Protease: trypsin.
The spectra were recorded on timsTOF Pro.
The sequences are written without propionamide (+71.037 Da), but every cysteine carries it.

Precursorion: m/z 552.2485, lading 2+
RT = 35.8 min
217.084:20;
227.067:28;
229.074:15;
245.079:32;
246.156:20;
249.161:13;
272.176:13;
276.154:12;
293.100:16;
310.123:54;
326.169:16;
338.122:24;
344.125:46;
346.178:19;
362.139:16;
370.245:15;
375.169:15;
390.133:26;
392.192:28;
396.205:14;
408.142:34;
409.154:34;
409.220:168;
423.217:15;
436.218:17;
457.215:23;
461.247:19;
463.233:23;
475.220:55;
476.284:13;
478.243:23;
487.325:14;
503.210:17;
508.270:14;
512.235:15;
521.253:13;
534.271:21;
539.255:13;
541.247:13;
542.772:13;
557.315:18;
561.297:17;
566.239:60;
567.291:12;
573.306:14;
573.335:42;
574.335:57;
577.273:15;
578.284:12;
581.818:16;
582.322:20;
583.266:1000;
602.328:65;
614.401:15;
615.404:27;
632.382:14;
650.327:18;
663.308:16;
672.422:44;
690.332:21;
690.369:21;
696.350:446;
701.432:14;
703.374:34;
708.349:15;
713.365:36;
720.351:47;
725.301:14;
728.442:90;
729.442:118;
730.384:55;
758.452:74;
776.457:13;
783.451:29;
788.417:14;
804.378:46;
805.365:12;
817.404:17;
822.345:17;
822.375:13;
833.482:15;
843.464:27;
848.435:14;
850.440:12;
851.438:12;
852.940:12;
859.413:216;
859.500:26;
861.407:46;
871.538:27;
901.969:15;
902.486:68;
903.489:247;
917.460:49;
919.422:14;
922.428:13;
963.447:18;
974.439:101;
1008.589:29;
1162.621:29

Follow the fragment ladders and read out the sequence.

The precursor appears at m/z 552.2485 with charge 2+; its neutral mass is 1102.482 Da.

y series, C-terminal end first, starting from the mass of water plus a proton (19.018):
y2 246.156: +227.138 = a gap consistent with A + R, or L/I + N, or Q + V
y3 409.220: +163.064 = Y
y4 583.266: +174.046 = C(+71.04)
y5 696.350: +113.084 = L/I
y6 859.413: +163.063 = Y
y7 974.439: +115.026 = D
Subtract the last y ion from the whole peptide (MH+): 129.05 = E

b ladder, starting at 1.007 for a proton, read from the N-terminus:
b2 245.079: +244.072 = a gap consistent with D + E, or M(+15.99) + P
b3 408.142: +163.063 = Y

The steps fix EDYLCY(227.138 Da), where a mass stands for residues that they leave open. Mass does not tell L from I, so L stands for either.

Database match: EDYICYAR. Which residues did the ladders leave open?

227.138 = AR (calculated 227.138)
Total: 1102.475 Da calculated, 1102.482 Da from the precursor.

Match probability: 99%
Identified fragments: 217.08 a_2, 227.07 b_2-H2O, 245.08 b_2, 246.16 y_2, 390.13 b_3-H2O, 392.19 y_3-NH3, 408.14 b_3, 409.15 internal CYA, 409.22 y_3, 503.21 b_4-H2O, 566.24 y_4-NH3, 583.27 y_4, 696.35 y_5, 859.41 y_6, 974.44 y_7
Likely co-fragmented peptide: GVAM(+15.99)NPVEHPFGGGNHQHIGKPSTIR (5+), giving 375.17 b_4, 476.28 y_4, 573.34 y_5, 701.43 y_6, 758.45 y_7, 871.54 y_8